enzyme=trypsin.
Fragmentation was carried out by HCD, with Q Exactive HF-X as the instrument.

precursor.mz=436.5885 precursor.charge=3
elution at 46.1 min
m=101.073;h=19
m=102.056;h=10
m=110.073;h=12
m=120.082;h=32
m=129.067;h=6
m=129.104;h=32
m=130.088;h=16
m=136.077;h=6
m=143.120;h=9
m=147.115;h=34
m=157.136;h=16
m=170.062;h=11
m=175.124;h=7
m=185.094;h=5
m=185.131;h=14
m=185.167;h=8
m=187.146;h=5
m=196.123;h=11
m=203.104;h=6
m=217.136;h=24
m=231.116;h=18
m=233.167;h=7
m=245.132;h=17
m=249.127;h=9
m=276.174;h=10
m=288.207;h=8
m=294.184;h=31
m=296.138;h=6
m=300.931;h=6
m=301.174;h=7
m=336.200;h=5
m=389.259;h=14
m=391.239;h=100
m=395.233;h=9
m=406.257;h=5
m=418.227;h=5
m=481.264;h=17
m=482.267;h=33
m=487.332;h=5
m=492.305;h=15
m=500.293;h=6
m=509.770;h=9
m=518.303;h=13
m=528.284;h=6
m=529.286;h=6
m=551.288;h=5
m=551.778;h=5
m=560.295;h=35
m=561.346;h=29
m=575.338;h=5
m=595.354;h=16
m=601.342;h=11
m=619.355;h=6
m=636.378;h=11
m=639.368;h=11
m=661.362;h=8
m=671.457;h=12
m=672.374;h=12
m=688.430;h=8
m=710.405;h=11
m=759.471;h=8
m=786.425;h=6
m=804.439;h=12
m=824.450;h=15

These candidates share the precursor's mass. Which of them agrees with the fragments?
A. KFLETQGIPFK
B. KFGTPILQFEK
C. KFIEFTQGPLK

KFLETQGIPFK, labeled A.

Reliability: 99%
Fragment ions: 101.073 -> imm. Q, 102.056 -> imm. E, 120.082 -> imm. F, 129.104 -> y(1)-H2O, 130.088 -> y(1)-NH3, 147.115 -> y(1), 196.123 -> y(3)++, 217.136 -> internal PF-CO, 245.132 -> internal PF, 276.174 -> b(2), 294.184 -> y(2), 301.174 -> b(5)-H2O++, 389.259 -> b(3), 391.239 -> y(3), 500.293 -> b(4)-H2O, 518.303 -> b(4), 561.346 -> y(5), 601.342 -> b(5)-H2O, 619.355 -> b(5), 672.374 -> y(6)-NH3, 786.425 -> b(7)-H2O, 804.439 -> b(7)